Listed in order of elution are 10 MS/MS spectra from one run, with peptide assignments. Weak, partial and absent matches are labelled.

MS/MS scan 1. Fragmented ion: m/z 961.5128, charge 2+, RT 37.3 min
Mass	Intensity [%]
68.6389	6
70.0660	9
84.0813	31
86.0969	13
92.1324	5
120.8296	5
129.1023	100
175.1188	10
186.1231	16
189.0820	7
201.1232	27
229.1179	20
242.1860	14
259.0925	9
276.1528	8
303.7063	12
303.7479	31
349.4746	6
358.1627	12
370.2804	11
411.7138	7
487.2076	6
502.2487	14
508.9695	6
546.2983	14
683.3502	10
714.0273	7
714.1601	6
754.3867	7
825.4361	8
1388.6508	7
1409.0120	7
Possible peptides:
1. DLEEGKNVVIAAHGNSLR [high, 90%]
Modified residues: none | Calculated mass: 1921.0017 Da | Share of listed intensity explained: 35%
Annotation: 84.0813 imm. K-NH3, 86.0969 imm. L/I, 175.1188 y(1), 201.1232 a(2), 229.1179 b(2), 358.1627 b(3), 487.2076 b(4), 546.2983 y(5), 683.3502 y(6), 754.3867 y(7), 825.4361 y(8)

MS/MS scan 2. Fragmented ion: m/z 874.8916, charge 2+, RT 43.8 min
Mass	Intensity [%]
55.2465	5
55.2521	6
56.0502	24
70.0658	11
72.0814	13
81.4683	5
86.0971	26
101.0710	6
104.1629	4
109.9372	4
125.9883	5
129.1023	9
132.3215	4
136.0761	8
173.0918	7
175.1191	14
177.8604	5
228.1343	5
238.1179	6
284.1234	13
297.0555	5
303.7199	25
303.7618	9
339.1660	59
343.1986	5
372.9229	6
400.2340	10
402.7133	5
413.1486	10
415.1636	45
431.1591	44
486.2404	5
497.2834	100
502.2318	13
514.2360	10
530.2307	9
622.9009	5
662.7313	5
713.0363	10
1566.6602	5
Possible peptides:
1. [-17.0265]-QTAM[+15.9949]VYGQMNEPPGAR [moderate, 75%]
2. [-17.0265]-QTAMVYGQM[+15.9949]NEPPGAR [very low, 15%]
Annotation, taking the likeliest candidate: 70.0658 imm. P, 72.0814 imm. V, 101.0710 imm. Q, 136.0761 imm. Y, 173.0918 int. TA, 175.1191 y(1), 284.1234 b(3), 400.2340 y(4), 413.1486 b(4)-H2O, 431.1591 b(4), 497.2834 y(5), 502.2318 a(5), 530.2307 b(5)

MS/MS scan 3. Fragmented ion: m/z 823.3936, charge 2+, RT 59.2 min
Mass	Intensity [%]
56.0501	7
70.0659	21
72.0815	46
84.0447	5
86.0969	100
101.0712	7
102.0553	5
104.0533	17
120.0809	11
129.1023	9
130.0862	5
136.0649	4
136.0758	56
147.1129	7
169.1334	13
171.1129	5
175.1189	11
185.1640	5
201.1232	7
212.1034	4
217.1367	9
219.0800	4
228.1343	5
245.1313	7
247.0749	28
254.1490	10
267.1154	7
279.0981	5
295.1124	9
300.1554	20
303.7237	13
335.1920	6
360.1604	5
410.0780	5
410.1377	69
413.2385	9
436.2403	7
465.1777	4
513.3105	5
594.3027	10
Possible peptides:
1. MDYMIGIDLGTTSTK [high, 90%]
Modified residues: none | Calculated mass: 1644.7739 Da | Share of listed intensity explained: 60%
Annotation: 86.0969 imm. L/I, 104.0533 imm. M, 129.1023 y(1)-H2O, 130.0862 y(1)-NH3, 136.0758 imm. Y, 147.1129 y(1), 171.1129 int. IG, 217.1367 int. MI-CO, 219.0800 a(2), 245.1313 int. MI, 247.0749 b(2), 267.1154 int. YM-CO, 279.0981 int. DY, 295.1124 int. YM, 335.1920 y(3), 410.1377 b(3), 436.2403 y(4)

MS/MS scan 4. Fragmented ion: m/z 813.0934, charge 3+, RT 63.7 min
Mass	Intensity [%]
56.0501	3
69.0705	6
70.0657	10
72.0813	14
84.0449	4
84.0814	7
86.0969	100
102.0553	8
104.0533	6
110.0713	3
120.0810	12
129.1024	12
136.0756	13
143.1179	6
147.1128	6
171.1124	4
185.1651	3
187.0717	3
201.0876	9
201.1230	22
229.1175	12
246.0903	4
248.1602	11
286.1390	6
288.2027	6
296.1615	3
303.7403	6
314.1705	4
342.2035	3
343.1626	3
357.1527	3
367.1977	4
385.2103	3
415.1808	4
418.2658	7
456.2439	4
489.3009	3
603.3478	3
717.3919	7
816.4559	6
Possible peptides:
1. DLYKQEGFEGIDILVNNAGITK [high, 90%]
Modified residues: none | Calculated mass: 2436.2537 Da | Share of listed intensity explained: 78%
Annotation: 72.0813 imm. V, 84.0449 imm. E-H2O, 84.0814 imm. K-NH3, 86.0969 imm. L/I, 102.0553 imm. E, 120.0810 imm. F, 129.1024 y(1)-H2O, 136.0756 imm. Y, 143.1179 int. GI-CO, 147.1128 y(1), 171.1124 int. GI, 187.0717 int. EG, 201.1230 a(2), 229.1175 b(2), 248.1602 y(2), 286.1390 int. GID, 342.2035 int. IDI, 357.1527 int. NNAG, 415.1808 int. EGID, 418.2658 y(4), 489.3009 y(5), 603.3478 y(6), 717.3919 y(7), 816.4559 y(8)

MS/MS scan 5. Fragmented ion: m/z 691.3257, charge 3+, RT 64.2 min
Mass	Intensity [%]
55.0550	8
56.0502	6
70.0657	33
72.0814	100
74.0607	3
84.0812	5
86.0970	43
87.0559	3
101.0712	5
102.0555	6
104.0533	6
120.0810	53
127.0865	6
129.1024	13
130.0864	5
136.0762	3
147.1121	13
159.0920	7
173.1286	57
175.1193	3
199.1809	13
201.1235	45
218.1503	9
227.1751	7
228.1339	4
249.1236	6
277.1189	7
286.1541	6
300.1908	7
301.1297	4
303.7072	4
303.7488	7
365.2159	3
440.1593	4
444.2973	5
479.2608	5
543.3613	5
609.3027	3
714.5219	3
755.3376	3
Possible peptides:
1. TVVWNGPMGVFEM[+15.9949]ENFAK [high, 85%]
Modified residues: oxidation on M13 | Calculated mass: 2070.9543 Da | Share of listed intensity explained: 76%
Annotation: 70.0657 imm. P, 72.0814 imm. V, 74.0607 y(1)²⁺, 84.0812 imm. K-NH3, 87.0559 imm. N, 102.0555 imm. E, 104.0533 imm. M, 120.0810 imm. F, 129.1024 y(1)-H2O, 130.0864 y(1)-NH3, 147.1121 y(1), 159.0920 imm. W, 173.1286 a(2), 201.1235 b(2), 218.1503 y(2), 249.1236 int. FE-CO, 277.1189 int. FE, 286.1541 int. VW, 300.1908 b(3), 301.1297 int. WN, 365.2159 y(3), 479.2608 y(4), 755.3376 y(6)

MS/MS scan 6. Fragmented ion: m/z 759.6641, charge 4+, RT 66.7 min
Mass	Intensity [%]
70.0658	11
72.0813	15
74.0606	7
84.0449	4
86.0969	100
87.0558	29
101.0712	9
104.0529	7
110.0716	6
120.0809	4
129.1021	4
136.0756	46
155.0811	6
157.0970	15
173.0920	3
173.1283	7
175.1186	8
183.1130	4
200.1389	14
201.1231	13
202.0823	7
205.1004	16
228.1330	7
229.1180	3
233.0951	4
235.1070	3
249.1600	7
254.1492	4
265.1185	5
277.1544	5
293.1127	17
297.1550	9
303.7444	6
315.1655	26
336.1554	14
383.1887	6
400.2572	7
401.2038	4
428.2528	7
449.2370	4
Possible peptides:
1. LSNLYEVTAYIPGIGHNLQEHSVVLIR [low, 60%]
Annotation: 70.0658 imm. P, 72.0813 imm. V, 74.0606 imm. T, 84.0449 imm. E-H2O, 86.0969 imm. L/I, 87.0558 imm. N, 101.0712 imm. Q, 110.0716 imm. H, 136.0756 imm. Y, 155.0811 int. PG, 173.0920 int. TA, 173.1283 a(2), 175.1186 y(1), 183.1130 b(2)-H2O, 200.1389 int. NL-CO, 201.1231 b(2), 202.0823 int. SN, 228.1330 int. NL, 229.1180 int. EV, 235.1070 int. AY, 249.1600 int. LY-CO, 265.1185 int. YE-CO, 277.1544 int. LY, 293.1127 int. YE, 297.1550 b(3)-H2O, 315.1655 b(3), 336.1554 int. TAY, 400.2572 a(4), 401.2038 int. EVTA, 428.2528 b(4), 449.2370 int. TAYI

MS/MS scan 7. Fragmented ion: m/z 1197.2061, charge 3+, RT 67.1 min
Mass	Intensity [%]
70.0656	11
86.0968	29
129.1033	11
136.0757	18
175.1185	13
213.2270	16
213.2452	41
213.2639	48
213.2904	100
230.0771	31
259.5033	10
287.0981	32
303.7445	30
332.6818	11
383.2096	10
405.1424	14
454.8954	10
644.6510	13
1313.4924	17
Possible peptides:
1. DNGYDISDYQAINPEFGTM[+15.9949]QDFDDLLAAAHAR [very low, 30%]
Annotation: 70.0656 imm. P, 86.0968 imm. L/I, 136.0757 imm. Y, 175.1185 y(1), 230.0771 b(2), 287.0981 b(3), 383.2096 y(3)

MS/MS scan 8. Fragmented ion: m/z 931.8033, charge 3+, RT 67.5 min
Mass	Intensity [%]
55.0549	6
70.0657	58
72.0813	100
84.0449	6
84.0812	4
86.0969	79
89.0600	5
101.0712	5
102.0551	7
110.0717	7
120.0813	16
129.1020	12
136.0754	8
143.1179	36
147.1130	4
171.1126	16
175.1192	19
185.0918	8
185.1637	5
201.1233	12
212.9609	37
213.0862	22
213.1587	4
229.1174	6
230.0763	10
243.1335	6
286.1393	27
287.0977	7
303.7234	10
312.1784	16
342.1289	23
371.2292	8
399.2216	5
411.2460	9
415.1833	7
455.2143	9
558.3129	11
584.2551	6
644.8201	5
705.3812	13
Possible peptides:
1. GIDIEGVSHVINDGVPDELEFFVHR [high, 90%]
Modified residues: none | Calculated mass: 2792.3770 Da | Share of listed intensity explained: 86%
Annotation: 70.0657 imm. P, 72.0813 imm. V, 84.0449 imm. E-H2O, 86.0969 imm. L/I, 102.0551 imm. E, 110.0717 imm. H, 120.0813 imm. F, 143.1179 a(2), 171.1126 b(2), 175.1192 y(1), 185.0918 int. PD-CO, 185.1637 int. VI-CO, 201.1233 int. ID-CO, 213.0862 int. PD, 213.1587 int. VI, 229.1174 int. ID, 230.0763 int. ND, 243.1335 int. IE, 286.1393 b(3), 287.0977 int. NDG, 312.1784 y(2), 342.1289 int. PDE, 371.2292 a(4), 399.2216 b(4), 411.2460 y(3), 415.1833 int. DIEG, 455.2143 int. PDEL, 558.3129 y(4), 584.2551 int. PDELE, 644.8201 y(10)²⁺, 705.3812 y(5)

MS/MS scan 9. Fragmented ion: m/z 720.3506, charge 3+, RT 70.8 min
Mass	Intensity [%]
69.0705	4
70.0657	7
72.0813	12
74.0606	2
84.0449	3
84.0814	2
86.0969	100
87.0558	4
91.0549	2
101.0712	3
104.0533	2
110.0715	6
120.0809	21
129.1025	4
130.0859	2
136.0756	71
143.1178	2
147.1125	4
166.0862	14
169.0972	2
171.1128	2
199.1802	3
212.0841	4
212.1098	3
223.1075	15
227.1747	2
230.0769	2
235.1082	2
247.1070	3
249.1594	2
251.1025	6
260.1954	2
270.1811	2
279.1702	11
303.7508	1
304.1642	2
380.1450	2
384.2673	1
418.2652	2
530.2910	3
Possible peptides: no confident match

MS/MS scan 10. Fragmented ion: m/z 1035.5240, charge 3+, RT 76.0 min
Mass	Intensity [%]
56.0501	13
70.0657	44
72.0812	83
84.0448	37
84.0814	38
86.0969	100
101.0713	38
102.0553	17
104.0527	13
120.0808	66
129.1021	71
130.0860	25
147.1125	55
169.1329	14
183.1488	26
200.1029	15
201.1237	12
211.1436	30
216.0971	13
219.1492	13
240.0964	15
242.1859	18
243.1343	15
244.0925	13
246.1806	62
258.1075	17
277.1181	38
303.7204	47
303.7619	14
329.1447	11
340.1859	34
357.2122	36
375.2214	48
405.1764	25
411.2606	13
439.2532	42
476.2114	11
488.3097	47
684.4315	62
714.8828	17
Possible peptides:
1. IKETTGNEPLEVFEQAM[+15.9949]ENIMPVLEVK [low, 45%]
2. IKETTGNEPLEVFEQAMENIM[+15.9949]PVLEVK [very low, 15%]
Annotation, taking the likeliest candidate: 70.0657 imm. P, 72.0812 imm. V, 84.0448 imm. E-H2O, 84.0814 imm. K-NH3, 86.0969 imm. L/I, 101.0713 imm. Q, 102.0553 imm. E, 104.0527 imm. M, 120.0808 imm. F, 129.1021 y(1)-H2O, 130.0860 y(1)-NH3, 147.1125 y(1), 183.1488 int. PL-CO, 200.1029 int. QA, 211.1436 int. PL, 216.0971 int. NE-CO, 240.0964 int. EQ-H2O, 242.1859 b(2), 243.1343 int. LE, 244.0925 int. NE, 246.1806 y(2), 258.1075 int. EQ, 277.1181 int. FE, 329.1447 int. EQA, 340.1859 int. EPL, 357.2122 y(3)-H2O, 375.2214 y(3), 405.1764 int. FEQ, 439.2532 int. PLEV, 476.2114 int. FEQA, 488.3097 y(4), 684.4315 y(6)

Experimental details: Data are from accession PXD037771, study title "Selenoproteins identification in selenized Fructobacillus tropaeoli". Derived from Fructobacillus tropaeoli. The study examines how the lactic acid bacterium Fructobacillus tropaeoli CRL 2034 makes selenoproteins. Cells were grown with 0 or 5 ppm selenium, and their cell-free extracts were separated by size-exclusion chromatography with selenium detection by ICP-MS. The main selenium peak was then digested and analysed by shotgun proteomics. Sample conditions: strain: CRL 2034; material: cell-free extract; medium: MRSf; time: 24 h growth; extract: size-exclusion chromatography selenium peak fraction, trypsin digest. The peptides come from proteins digested with trypsin. Spectra were acquired by HCD fragmentation; the instrument was Q Exactive HF.